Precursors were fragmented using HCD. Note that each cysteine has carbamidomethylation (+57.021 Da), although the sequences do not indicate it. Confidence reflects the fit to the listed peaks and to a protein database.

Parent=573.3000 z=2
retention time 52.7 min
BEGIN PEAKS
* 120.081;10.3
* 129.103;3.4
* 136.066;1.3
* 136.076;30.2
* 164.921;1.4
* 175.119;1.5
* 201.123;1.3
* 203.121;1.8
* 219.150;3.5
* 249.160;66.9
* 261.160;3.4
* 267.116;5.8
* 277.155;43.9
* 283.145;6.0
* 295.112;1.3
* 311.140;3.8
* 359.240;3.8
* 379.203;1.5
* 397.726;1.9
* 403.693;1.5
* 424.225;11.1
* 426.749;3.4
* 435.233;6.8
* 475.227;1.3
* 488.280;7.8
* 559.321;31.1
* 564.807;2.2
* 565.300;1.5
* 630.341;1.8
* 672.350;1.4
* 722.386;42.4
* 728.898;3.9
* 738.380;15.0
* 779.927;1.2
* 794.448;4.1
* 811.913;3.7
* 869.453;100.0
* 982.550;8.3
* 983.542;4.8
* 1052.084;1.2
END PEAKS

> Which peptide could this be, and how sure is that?
1) YLFYAEALR - 0.90

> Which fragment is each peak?
  175.119 y1
  359.240 y3
  488.280 y4
  559.321 y5
  722.386 y6
  869.453 y7
  435.233 y7 2+
  982.550 y8
  277.155 b2
  424.225 b3
  249.160 a2
  261.160 LF internal
  283.145 FY-CO internal
  311.140 FY internal
  120.081 imm. F
  136.076 imm. Y

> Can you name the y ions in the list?
y1, y3, y4, y5, y6, y7 and y8.

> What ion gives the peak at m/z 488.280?
For m/z 488.280, the assignment is y4: the last 4 residues (EALR), charge 1+.

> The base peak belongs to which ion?
The peak at m/z 869.453 is the ion y7, which here means the last 7 residues (FYAEALR), charge 1+.

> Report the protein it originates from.
Sorting nexin-4 (SNX4, O95219), residues 307 to 315.